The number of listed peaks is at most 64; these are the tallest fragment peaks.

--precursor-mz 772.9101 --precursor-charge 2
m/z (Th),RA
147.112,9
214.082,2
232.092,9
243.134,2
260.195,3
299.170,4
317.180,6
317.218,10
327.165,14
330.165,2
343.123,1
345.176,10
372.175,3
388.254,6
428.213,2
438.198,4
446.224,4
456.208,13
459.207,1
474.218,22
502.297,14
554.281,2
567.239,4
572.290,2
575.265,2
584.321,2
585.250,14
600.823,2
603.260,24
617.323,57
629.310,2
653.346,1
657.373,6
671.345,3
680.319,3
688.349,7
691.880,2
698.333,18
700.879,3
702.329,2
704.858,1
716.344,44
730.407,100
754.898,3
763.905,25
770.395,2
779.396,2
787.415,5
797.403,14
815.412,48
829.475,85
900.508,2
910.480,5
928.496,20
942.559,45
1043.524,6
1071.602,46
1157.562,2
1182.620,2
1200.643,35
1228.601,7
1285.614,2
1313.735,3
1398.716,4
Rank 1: SGSLEELVLDNAGLK - almost certain, 99%
Molecular formula: C66H113N17O25; Share of listed intensity explained: 95%; Order not shown by the fragments: S1-G2
What each peak is:
147.11,y1
214.08,b3-H2O
232.09,b3
243.13,int(LE)
260.20,y2
317.18,a4
317.22,y3
327.17,b4-H2O
330.17,int(SLE)
345.18,b4
372.18,int(LEE)
388.25,y4
446.22,a5
456.21,b5-H2O
459.21,int(SLEE)
474.22,b5
502.30,y5
575.27,a6
585.25,b6-H2O
600.82,y11²⁺
603.26,b6
617.32,y6
657.37,y12²⁺
688.35,a7
691.88,y13-H2O²⁺
698.33,b7-H2O
700.88,y13²⁺
716.34,b7
730.41,y7
763.91,prec-H2O²⁺
787.42,a8
797.40,b8-H2O
815.41,b8
829.48,y8
910.48,b9-H2O
928.50,b9
942.56,y9
1043.52,b10
1071.60,y10
1157.56,b11
1200.64,y11
1228.60,b12
1285.61,b13
1313.74,y12
1398.72,b14

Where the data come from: Sample conditions: run type: standard. Fragmentation was done with HCD. Origin: chemical peptide synthesis.